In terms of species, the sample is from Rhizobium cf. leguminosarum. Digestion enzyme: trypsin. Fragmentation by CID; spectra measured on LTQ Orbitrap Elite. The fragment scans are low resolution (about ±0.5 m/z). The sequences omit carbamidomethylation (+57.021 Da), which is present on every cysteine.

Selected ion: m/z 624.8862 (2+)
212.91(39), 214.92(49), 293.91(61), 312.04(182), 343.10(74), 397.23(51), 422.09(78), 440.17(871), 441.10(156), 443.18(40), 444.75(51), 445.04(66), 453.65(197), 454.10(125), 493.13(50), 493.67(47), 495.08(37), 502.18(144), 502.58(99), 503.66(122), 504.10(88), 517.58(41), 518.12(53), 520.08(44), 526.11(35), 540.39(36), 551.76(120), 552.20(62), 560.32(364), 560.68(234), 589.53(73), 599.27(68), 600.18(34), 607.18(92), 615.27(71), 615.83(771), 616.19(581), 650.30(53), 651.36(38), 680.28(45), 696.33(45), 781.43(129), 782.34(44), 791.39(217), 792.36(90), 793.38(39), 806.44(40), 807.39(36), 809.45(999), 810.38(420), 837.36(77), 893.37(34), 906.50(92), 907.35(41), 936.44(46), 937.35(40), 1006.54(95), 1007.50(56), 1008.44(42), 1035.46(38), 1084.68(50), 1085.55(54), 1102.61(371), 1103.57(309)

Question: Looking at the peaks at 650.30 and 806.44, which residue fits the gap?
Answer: It works out to 156.14, which fits arginine (R) (residue mass 156.10).

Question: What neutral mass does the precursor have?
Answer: 1247.758 Da, which is the difference m/z − 1.00728 multiplied by 2.

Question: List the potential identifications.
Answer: ELSIRPIPPVK
Conf.: firm, 99%

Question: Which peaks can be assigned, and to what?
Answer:
  312.04 b(3)-H2O
  343.10 y(3)
  440.17 y(4)
  441.10 y(4) M+1
  443.18 b(4)
  453.65 b(8)(2+)
  502.18 b(9)(2+)
  503.66 y(9)(2+)
  560.32 y(10)(2+)
  599.27 b(5)
  600.18 b(5) M+1
  615.83 parent-H2O(2+)
  650.30 y(6)
  696.33 b(6)
  781.43 a(7)
  791.39 b(7)-H2O
  792.36 b(7)-H2O M+1
  806.44 y(7)
  809.45 b(7)
  810.38 b(7) M+1
  906.50 b(8)
  907.35 b(8) M+1
  1006.54 y(9)
  1007.50 y(9) M+1
  1084.68 b(10)-H2O
  1085.55 b(10)-NH3
  1102.61 b(10)
  1103.57 b(10) M+1

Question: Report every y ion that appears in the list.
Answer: y3, y4, y6, y7, y9 and y10.

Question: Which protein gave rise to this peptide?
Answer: Aspartate--tRNA(Asp/Asn) ligase (aspS, B5ZX21, Rhizobium leguminosarum), residues 584 to 594; it is shared, with other genes numbering 1.